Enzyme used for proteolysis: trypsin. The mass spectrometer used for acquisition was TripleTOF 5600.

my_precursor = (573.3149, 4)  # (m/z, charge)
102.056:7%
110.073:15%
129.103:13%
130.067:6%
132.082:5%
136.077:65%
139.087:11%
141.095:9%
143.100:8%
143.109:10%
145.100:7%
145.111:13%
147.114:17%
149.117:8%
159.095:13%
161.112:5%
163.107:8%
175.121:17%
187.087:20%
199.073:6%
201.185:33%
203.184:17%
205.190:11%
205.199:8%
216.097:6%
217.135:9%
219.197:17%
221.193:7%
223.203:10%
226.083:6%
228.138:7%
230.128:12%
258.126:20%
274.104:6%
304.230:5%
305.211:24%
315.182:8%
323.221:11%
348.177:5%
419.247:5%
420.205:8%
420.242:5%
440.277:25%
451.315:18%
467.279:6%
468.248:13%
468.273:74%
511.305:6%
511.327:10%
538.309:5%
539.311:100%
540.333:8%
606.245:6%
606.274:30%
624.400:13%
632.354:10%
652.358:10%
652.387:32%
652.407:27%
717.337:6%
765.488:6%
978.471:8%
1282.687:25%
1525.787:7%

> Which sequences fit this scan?
(+304.21)-YAILNEPFK(+304.21)GEMNR
Confidence in the match: 99%

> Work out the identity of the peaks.
- 539.311: b2
- 468.273: b1
- 136.077: imm Y
- 606.274: y5
- 652.407: b3
- 440.277: a1
- 1282.687: y8
- 175.121: y1
- 624.400: a3
- 511.327: a2
- 420.205: y3
- 1525.787: y10
- 228.138: int LN
- 102.056: imm E
- 765.488: b4

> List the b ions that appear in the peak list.
b1, b2, b3 and b4.